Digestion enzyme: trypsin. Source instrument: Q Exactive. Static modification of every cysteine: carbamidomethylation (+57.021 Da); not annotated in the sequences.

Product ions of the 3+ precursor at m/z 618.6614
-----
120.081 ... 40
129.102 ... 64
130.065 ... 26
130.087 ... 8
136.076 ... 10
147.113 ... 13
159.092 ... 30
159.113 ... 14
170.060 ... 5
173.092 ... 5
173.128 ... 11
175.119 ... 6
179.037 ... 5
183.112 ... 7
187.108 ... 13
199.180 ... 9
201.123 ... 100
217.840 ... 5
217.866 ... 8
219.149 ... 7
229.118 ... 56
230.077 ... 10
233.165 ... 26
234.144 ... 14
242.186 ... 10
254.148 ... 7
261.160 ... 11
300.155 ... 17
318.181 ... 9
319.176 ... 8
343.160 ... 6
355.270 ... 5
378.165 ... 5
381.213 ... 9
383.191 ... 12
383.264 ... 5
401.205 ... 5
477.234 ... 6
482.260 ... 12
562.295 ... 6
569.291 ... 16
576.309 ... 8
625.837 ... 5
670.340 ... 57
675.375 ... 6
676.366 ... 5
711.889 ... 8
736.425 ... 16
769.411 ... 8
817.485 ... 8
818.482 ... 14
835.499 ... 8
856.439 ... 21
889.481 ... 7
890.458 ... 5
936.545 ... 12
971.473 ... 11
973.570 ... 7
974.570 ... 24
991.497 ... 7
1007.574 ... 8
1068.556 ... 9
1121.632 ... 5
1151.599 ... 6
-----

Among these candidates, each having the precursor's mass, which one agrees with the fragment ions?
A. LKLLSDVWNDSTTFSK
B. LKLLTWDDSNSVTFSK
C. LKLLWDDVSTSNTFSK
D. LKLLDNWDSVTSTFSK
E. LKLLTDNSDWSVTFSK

D (LKLLDNWDSVTSTFSK). How many b and y ions does each candidate match? 7 for A, 6 for B, 6 for C, 11 for D and 6 for E.

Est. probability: 0.99
Peaks accounted for: 120.081 imm F, 129.102 y1-H2O+, 130.087 y1-NH3+, 147.113 y1+, 159.092 imm W, 234.144 y2+, 242.186 b2+, 343.160 internal-LDN, 355.270 b3+, 381.213 y3+, 477.234 y9-H2O++, 482.260 y4+, 569.291 y5+, 670.340 y6+, 769.411 y7+, 856.439 y8+, 971.473 y9+